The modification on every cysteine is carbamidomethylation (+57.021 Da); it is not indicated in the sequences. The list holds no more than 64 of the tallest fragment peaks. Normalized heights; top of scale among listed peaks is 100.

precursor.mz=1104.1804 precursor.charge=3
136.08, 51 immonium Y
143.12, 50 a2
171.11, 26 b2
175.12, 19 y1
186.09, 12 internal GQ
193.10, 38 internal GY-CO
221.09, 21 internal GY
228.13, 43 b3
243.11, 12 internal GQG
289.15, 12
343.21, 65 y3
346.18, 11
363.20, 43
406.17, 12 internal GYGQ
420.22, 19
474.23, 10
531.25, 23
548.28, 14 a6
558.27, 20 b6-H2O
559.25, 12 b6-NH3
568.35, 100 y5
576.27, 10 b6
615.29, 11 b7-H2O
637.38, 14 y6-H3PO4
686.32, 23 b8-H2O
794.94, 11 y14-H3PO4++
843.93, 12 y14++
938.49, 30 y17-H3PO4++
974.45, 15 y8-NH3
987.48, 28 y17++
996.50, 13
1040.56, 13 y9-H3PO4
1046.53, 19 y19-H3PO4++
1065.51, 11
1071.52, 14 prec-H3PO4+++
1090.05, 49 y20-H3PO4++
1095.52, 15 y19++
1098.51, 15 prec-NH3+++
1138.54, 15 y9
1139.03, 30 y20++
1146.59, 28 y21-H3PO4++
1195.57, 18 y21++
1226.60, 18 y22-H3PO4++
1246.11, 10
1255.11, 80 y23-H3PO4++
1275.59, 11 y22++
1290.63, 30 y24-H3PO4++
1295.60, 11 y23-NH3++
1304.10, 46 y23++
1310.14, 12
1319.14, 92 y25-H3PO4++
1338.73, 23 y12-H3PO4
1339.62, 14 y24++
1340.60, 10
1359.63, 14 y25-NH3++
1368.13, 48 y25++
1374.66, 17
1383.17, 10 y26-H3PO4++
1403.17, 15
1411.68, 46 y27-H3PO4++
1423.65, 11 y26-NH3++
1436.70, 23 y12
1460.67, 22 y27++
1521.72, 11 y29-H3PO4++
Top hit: GIGYGQGAGCLSTDTGEHLGLQFQQS(+79.97)PKPAR - 99%
PTMs: phosphorylation on S26 | Share of listed intensity explained: 87% | Backbone bonds with an ion: 17 of 30 | Protein: Cysteine and glycine-rich protein 3 (CSRP3, P50461) | Protein positions: 70-100 | Precursor neutral mass: 3309.519 Da

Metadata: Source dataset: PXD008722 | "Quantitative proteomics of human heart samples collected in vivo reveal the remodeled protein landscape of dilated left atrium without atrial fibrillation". The sample derives from Homo sapiens. Recorded for this sample: material: right atrium biopsy; clinical group: mitral valve regurgitation; fraction: 3. Enzymatic digestion was performed using trypsin. Instrument: Q Exactive (fragmentation by HCD).